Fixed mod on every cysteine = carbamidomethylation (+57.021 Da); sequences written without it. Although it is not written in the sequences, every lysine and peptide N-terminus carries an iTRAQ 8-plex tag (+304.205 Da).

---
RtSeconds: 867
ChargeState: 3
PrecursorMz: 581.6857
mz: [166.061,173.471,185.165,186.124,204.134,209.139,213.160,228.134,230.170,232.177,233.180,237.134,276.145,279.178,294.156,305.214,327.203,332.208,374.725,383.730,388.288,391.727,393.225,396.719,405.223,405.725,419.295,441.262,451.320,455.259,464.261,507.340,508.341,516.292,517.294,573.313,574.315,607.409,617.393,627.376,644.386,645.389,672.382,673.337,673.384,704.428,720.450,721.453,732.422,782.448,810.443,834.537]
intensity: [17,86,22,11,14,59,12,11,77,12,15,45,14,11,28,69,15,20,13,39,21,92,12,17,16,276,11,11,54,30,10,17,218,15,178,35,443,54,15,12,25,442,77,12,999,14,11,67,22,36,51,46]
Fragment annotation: 185.165 (internal VI-28); 209.139 (internal VH-28); 213.160 (internal VI); 228.134 (internal IN); 237.134 (internal VH); 294.156 (internal GVH); 305.214 (intact tag); 327.203 (internal VIN); 393.225 (internal GVHV); 396.719 (b5-18(2+)); 405.725 (b5(2+)); 451.320 (y1); 455.259 (b6(2+)); 464.261 (internal HVIN); 508.341 (y2); 517.294 (b2); 574.315 (b3); 607.409 (y3); 645.389 (a4); 673.384 (b4); 704.428 (y4-17); 721.453 (y4); 782.448 (a5); 810.443 (b5); 834.537 (y5)
Plausible peptides:
1. PDGVHVINVGK, probability 99%
Mods: only the fixed ones
Molecular formula: C64[13C]14H131N21[15N]2O21
Precursor mass error: +3.0 ppm
Intensity explained: 82%
Cleavages seen: 9 of 10
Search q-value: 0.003
Neutral mass: 1742.035 Da

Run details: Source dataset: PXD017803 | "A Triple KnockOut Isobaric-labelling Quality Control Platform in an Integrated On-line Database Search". Source species: Saccharomyces cerevisiae. The proteins were cleaved with trypsin. Spectra were acquired by HCD fragmentation.